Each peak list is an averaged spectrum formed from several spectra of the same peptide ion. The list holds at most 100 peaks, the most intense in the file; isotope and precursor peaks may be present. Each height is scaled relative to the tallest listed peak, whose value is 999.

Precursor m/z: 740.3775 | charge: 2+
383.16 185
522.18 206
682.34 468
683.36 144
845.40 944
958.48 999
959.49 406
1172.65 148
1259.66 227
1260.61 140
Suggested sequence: GYSDVLYLDAVHK
Certainty: 99%
Chemical formula: C68H102N16O21
Bonds covered: 6 of 12
Stretches of unproven order: G1-Y2, D4-V5, L8-A10, V11-K13
Ions assigned:
| m/z | ion |
|---|---|
| 383.16 | y3+ |
| 682.34 | y6+ |
| 845.40 | y7+ |
| 958.48 | y8+ |
| 1172.65 | y10+ |
| 1259.66 | y11+ |
| 522.18 | b5+ |
| 683.36 | y6+ isotope |
| 959.49 | y8+ isotope |
| 1260.61 | y11+ isotope |

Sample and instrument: The origin of the sample is Zea mays. Fragmented by HCD. The fragment scans are low resolution (about ±0.5 m/z).